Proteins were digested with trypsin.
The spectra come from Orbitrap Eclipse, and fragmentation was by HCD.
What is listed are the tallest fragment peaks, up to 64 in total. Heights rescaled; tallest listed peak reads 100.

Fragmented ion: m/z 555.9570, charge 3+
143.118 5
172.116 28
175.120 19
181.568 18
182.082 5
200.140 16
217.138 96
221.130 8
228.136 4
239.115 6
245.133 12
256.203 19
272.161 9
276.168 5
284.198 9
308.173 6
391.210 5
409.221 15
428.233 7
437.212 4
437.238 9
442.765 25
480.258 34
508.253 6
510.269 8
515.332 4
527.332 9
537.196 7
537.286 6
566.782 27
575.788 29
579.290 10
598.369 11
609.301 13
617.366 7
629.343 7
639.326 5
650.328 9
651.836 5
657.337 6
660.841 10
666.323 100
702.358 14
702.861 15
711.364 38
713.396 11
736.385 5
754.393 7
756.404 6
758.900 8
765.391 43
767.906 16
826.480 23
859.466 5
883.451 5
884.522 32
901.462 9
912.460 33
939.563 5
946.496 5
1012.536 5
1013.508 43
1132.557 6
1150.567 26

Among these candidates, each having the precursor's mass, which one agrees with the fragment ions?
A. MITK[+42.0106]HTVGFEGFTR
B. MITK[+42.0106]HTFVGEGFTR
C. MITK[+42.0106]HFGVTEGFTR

B fits best.

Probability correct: 0.99
Ions assigned: imm. K(ac) at 143.118, y1 at 175.120, a2 at 217.138, HT internal at 239.115, b2 at 245.133, TK[+42.0106] internal at 272.161, y2 at 276.168, K[+42.0106]H internal at 308.173, TK[+42.0106]H-H2O internal at 391.210, TK[+42.0106]H internal at 409.221, y4 at 480.258, TK[+42.0106]HT internal at 510.269, y10-H2O 2+ at 566.782, y10 2+ at 575.788, y5 at 609.301, y11-H2O 2+ at 651.836, y11 2+ at 660.841, y6 at 666.323, y12-H2O 2+ at 702.358, y12-H2O 2+ M+1 at 702.861, y12 2+ at 711.364, b6-H2O at 736.385, b6 at 754.393, y13-H2O 2+ at 758.900, y7 at 765.391, y13 2+ at 767.906, b7-H2O at 883.451, b7 at 901.462, y8 at 912.460, y9 at 1013.508, y10-H2O at 1132.557, y10 at 1150.567